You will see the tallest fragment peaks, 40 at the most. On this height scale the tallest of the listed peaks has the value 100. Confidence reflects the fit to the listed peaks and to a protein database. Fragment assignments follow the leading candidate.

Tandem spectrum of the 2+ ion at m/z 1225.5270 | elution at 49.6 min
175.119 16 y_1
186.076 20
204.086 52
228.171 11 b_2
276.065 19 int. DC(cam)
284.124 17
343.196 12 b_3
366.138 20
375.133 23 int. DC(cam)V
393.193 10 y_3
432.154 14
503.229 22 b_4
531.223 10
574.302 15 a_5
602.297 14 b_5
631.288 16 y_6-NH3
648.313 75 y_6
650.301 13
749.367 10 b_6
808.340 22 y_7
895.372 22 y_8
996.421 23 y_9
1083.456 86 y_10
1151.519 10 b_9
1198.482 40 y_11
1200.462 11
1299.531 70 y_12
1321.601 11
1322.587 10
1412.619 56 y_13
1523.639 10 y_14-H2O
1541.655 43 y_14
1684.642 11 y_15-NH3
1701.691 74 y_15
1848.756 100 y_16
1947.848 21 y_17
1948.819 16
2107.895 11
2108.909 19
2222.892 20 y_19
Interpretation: VKDC(cam)VFC(cam)ELTDSTSC(cam)PGTSMR (0.99)
Modifications: carbamidomethylation on C4, carbamidomethylation on C7 and carbamidomethylation on C15; Elemental formula: C98H160N28O37S4; Share of listed intensity explained: 79%; Backbone bonds with an ion: 16 of 20; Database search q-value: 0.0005; Protein match: Sperm acrosome associated 4 (SPACA4, A0AC11BX73); Protein's organism: Ovis aries; Precursor neutral mass: 2449.039 Da; Peptide ends: one end was not made by the enzyme; Residues the ladder does not order: V1-K2, P16-T18, S19-M20

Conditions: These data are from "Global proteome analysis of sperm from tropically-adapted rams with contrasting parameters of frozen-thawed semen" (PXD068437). Species of origin: Ovis aries. The sample: strain: hair sheep. Cleaved with trypsin. Which instrument? Q Exactive Plus.